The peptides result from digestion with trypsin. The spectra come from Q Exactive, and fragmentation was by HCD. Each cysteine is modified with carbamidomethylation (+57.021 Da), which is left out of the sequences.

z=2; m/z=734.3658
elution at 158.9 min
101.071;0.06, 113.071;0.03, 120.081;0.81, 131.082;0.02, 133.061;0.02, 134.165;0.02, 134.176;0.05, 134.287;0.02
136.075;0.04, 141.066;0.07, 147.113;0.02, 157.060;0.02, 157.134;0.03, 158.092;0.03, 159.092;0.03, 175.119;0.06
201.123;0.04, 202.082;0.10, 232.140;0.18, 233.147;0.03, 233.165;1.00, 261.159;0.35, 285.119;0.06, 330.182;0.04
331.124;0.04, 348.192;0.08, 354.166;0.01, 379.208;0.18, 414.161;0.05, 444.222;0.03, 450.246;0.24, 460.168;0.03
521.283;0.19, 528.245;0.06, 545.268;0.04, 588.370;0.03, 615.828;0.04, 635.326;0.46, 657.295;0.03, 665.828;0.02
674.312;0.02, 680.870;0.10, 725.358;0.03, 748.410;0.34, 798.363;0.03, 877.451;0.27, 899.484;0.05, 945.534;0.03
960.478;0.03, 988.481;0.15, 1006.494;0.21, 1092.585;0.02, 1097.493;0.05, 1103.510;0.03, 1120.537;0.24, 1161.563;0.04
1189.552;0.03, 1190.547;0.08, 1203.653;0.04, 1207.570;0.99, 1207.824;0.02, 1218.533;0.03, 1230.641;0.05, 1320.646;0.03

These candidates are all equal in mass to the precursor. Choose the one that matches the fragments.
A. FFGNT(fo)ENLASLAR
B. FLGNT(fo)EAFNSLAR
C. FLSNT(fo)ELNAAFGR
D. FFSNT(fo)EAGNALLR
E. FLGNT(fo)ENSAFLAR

FLSNT(fo)ELNAAFGR, candidate C. b and y ions matched to peaks: 2 for A, 4 for B, 14 for C, 2 for D and 4 for E.

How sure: strong
Marked peaks: 120.081 (immonium F), 158.092 (y(1)-17), 175.119 (y(1)), 201.123 (int(LS)), 202.082 (int(SN)), 232.140 (y(2)), 233.165 (a(2)), 261.159 (b(2)), 330.182 (b(3)-18), 331.124 (int(SNT(fo))), 348.192 (b(3)), 379.208 (y(3)), 444.222 (b(4)-18), 450.246 (y(4)), 460.168 (int(SNT(fo)E)), 521.283 (y(5)), 635.326 (y(6)), 725.358 (precursor-18^2+), 748.410 (y(7)), 877.451 (y(8)), 988.481 (y(9)-18), 1006.494 (y(9)), 1103.510 (y(10)-17), 1120.537 (y(10)), 1189.552 (y(11)-18), 1190.547 (y(11)-17), 1207.570 (y(11)), 1320.646 (y(12))